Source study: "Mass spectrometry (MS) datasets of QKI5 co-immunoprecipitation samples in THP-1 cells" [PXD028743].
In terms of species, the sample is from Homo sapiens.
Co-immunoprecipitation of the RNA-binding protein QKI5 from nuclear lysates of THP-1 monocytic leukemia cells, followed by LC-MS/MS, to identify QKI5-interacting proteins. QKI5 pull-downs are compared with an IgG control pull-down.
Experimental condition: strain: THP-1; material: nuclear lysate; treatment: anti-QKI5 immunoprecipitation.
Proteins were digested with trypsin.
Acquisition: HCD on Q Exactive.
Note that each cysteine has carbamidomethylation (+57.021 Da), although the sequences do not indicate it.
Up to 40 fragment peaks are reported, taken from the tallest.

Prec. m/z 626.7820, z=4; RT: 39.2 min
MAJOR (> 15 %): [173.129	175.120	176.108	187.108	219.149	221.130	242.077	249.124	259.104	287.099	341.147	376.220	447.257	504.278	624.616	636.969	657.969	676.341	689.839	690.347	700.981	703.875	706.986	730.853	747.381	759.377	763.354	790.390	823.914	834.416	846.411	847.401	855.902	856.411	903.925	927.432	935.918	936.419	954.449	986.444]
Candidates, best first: {"EGNVFSCSVM(+15.99)HEALHNHYTQK": 0.85}
Modifications: oxidation on M10
Error: -0.8 ppm
Matched intensity: 22%
Backbone bonds with an ion: 6 of 20
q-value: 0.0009
Protein match: Immunoglobulin heavy constant gamma 4 (IGHG4, P01861)
Organism: Homo sapiens
Ions assigned: y3 = 376.220 | y5 = 676.341 | y6 = 790.390 | y7 = 927.432 | y14++ = 855.902 | y15++ = 935.918 | y14-NH3++ = 847.401 | y15-CH4SO++ = 903.925 | y14++ M+1 = 856.411 | y15++ M+1 = 936.419